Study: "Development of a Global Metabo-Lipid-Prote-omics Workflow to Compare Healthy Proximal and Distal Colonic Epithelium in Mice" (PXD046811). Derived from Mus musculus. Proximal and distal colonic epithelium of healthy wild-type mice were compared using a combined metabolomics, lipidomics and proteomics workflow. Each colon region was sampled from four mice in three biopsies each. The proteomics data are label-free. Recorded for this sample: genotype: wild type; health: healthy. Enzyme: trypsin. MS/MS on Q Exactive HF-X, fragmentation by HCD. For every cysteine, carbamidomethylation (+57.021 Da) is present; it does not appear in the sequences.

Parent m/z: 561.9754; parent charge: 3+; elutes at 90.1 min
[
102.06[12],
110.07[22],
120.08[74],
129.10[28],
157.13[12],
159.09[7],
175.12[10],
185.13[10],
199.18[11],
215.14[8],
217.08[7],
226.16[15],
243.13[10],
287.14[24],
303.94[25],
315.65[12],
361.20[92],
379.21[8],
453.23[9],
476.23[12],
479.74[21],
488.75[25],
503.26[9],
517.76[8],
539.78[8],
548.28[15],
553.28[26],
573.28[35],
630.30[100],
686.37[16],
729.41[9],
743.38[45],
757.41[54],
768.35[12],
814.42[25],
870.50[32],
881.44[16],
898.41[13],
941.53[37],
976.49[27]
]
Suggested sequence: KVELSEALALGPDWR
Confidence: almost certain, 99%
Modifications: none; Matched intensity: 61%; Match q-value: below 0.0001; Measured neutral mass: 1682.904 Da
Peaks accounted for: 102.06 -> imm(E), 157.13 -> int(AL-CO), 159.09 -> imm(W), 175.12 -> y1+, 185.13 -> int(AL), 215.14 -> int(EL-CO), 217.08 -> int(SE), 243.13 -> int(EL), 287.14 -> y4++, 315.65 -> y5++, 361.20 -> y2+, 379.21 -> b7++, 476.23 -> y3+, 573.28 -> y4+, 630.30 -> y5+, 686.37 -> b6+, 729.41 -> a7+, 743.38 -> y6+, 757.41 -> b7+, 814.42 -> y7+, 870.50 -> b8+, 941.53 -> b9+